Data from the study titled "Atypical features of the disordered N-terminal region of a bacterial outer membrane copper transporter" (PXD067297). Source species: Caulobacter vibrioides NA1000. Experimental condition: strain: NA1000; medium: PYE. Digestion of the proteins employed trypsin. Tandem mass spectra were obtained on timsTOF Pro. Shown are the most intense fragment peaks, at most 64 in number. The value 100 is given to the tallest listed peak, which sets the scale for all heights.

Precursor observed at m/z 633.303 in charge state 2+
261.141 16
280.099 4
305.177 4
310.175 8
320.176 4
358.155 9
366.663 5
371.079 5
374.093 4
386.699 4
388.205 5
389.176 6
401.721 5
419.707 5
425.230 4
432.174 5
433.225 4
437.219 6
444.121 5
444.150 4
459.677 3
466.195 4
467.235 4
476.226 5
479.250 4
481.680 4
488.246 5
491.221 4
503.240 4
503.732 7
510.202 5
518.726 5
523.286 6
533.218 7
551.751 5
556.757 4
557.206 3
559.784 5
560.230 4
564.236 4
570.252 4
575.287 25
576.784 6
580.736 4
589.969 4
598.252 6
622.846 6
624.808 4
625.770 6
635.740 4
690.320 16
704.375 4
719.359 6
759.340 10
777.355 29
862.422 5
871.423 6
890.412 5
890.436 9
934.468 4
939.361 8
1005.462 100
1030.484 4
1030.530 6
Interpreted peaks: 261.141 y2; 476.226 b4; 575.287 b5; 690.320 b6; 777.355 b7; 389.176 b7^2+; 890.436 b8; 1005.462 b9; 503.240 b9^2+; 559.784 b10^2+; 358.155 y3-18; 759.340 b7-18
Peptide matches:
1. RFGDVDSIDIE (confidence 99%)
Calculated mass: 1264.5935 Da
Cleavages seen: 7 of 10
Protein's organism: Caulobacter vibrioides
Neutral mass: 1264.591 Da
Termini: one end was not made by the enzyme
Stretches of unproven order: R1-D4